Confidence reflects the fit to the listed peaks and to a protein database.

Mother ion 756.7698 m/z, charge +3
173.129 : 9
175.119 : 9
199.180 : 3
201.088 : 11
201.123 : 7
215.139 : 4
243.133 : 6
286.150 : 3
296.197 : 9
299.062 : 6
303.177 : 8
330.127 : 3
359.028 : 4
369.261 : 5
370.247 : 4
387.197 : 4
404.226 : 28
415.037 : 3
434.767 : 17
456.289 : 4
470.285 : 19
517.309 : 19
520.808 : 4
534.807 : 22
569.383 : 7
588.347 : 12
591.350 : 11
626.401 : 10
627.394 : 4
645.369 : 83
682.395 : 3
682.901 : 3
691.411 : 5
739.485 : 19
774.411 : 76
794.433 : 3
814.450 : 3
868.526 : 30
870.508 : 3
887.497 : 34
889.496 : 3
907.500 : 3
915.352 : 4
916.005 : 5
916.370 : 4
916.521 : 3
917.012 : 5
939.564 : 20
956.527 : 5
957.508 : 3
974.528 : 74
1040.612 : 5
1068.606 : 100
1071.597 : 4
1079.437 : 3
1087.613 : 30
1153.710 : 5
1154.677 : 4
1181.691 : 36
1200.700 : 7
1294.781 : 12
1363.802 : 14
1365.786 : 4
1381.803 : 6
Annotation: y1 175.119, y2 303.177, y3 404.226, y4 517.309, y5 588.347, y6 645.369, y7 774.411, y8 887.497, y9 974.528, y10 1087.613, y11 1200.700, b3 369.261, b4 456.289, b5 569.383, b6 626.401, b7 739.485, b7 2+ 370.247, b8 868.526, b8 2+ 434.767, b9 939.564, b9 2+ 470.285, b10 1068.606, b10 2+ 534.807, b11 1181.691, b11 2+ 591.350, b12 1294.781, b13 1381.803, b13 2+ 691.411, y2-NH3 286.150, y3-NH3 387.197, y9-H2O 956.527, y9-NH3 957.508, b13-H2O 1363.802, b13-NH3 2+ 682.901, a10 1040.612, int. LS-CO 173.129, int. EA 201.088, int. LS 201.123, int. IT 215.139, int. LE 243.133
Putative peptide: RVLSLGLEAEILSLEGAITQR - very high
Molecular formula: C99H174N28O32; Precursor error: +1.2 ppm; Intensity explained: 89%; Bonds covered: 18 of 20; Protein match: E3 ubiquitin-protein ligase TRIM56 (Trim56, Q80VI1); Protein's organism: Mus musculus; Neutral mass: 2267.288 Da

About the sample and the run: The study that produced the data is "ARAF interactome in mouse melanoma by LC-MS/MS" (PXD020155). Source species: Mus musculus. Sample conditions: strain: NRAS-mutated mouse melanoma cells; material: cultured melanoma cells; medium: HAM F-12 with 10% fetal bovine serum; extract: anti-ARAF immunoprecipitation, on-bead tryptic digest. The proteins underwent trypsin digestion. Which instrument and fragmentation? Q Exactive HF-X and HCD.